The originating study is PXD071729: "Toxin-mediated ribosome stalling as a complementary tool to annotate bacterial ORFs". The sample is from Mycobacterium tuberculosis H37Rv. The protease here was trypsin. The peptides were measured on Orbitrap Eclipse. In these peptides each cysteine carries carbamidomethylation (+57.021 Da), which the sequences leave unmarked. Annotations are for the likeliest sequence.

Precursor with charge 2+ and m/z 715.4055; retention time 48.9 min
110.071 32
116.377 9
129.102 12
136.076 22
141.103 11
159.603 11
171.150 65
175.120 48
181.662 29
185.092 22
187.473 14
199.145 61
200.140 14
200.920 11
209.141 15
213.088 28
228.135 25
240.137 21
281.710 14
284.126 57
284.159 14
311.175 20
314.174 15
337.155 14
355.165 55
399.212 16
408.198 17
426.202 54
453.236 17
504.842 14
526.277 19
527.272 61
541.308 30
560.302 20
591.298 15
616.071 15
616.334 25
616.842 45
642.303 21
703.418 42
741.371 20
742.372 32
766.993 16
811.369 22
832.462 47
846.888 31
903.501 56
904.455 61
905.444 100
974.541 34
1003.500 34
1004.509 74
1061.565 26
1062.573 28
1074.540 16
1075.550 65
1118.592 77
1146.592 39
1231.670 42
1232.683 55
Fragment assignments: 703.418 [y6], 832.462 [y7 +E], 903.501 [y8 +A], 974.541 [y9 +A], 1061.565 [y10 +S], 1118.592 [y11 +G], 1231.670 [y12 +L], 616.334 [y12++], 199.145 [b2 +VV], 129.102 [y1-H2O], 171.150 [a2], 1062.573 [y10 isotope], 1232.683 [y12 isotope]
Best hit: VVLGSAAEGETIRK
Est. probability: 99%
Close rivals: none
Modified residues: none
Calculated monoisotopic mass: 1428.7936 Da
Bonds covered: 7 of 13
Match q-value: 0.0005
From protein: Bifunctional (p)ppGpp synthase/hydrolase RelA (relA, P9WHG9)
Protein positions: 114-127
Organism: Mycobacterium tuberculosis
Precursor neutral mass: 1428.796 Da
Order not fixed by the main ion series: G9-K14
Likely co-fragmented peptide: DPAAAVYVDAGHSR (2+), giving 175.120 [y1], 213.088 [b2], 284.126 [b3], 355.165 [b4], 399.212 [y3], 426.202 [b5], 527.272 [y5], 642.303 [y6], 741.371 [y7], 1003.500 [y9], 1074.540 [y10]